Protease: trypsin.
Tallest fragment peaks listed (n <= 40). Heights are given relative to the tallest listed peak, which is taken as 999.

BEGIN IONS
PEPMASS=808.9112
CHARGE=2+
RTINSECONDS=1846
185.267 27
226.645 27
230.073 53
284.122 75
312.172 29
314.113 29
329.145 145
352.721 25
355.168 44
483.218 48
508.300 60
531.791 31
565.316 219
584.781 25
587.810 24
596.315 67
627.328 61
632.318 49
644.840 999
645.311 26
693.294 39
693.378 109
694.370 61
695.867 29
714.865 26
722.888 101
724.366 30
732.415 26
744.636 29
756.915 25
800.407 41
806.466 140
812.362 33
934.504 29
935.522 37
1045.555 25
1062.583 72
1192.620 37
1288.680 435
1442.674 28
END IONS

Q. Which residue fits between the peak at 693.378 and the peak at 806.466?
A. It works out to 113.088, which fits leucine or isoleucine (L/I) (residue mass 113.084).

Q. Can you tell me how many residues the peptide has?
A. 15 residues long.

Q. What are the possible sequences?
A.
1. [+57.0215]-DGVPEGAQLQGPVHR 85%

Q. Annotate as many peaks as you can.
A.
int PEG: 284.12
y2: 312.17
b3: 329.15
int PEGAQ: 483.22
y4: 508.30
y10 2+: 531.79
y5: 565.32
y11-NH3 2+: 587.81
y11 2+: 596.32
y12 2+: 644.84
y6: 693.38
y13 2+: 694.37
y14 2+: 722.89
p-NH3 2+: 800.41
y7: 806.47
y8: 934.50
y10-NH3: 1045.56
y10: 1062.58
y12: 1288.68
b14: 1442.67

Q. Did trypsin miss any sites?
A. Count: 0.

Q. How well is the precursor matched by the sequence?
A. Theoretical m/z 808.9106; mass error +0.7 ppm.